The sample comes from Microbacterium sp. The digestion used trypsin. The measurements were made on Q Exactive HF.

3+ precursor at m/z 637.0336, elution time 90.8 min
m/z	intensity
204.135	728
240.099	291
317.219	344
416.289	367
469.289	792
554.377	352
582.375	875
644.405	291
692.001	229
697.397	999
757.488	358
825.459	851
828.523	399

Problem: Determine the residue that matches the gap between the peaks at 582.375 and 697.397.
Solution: It works out to 115.022, which fits aspartate (D) (residue mass 115.027).

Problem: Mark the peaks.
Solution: 204.135: y(2); 317.219: y(3); 416.289: y(4); 644.405: y(6); 757.488: y(7); 828.523: y(8); 469.289: b(5); 582.375: b(6); 697.397: b(7); 825.459: b(8); 554.377: a(6)

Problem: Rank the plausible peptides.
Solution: RALAGLDQQQALEVVLGK (confidence 99%)

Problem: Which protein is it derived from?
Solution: Transcription termination factor Rho (rho, A0A4Y4B8I8, Microbacterium maritypicum), residues 586 to 603.

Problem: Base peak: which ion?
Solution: That's b(7) at m/z 697.397, in other words the first 7 residues (RALAGLD), charge 1+.

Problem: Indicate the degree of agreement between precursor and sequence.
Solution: With a calculated m/z of 637.0337, the error comes to -0.2 ppm.

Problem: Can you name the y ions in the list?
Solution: y2, y3, y4, y6, y7 and y8.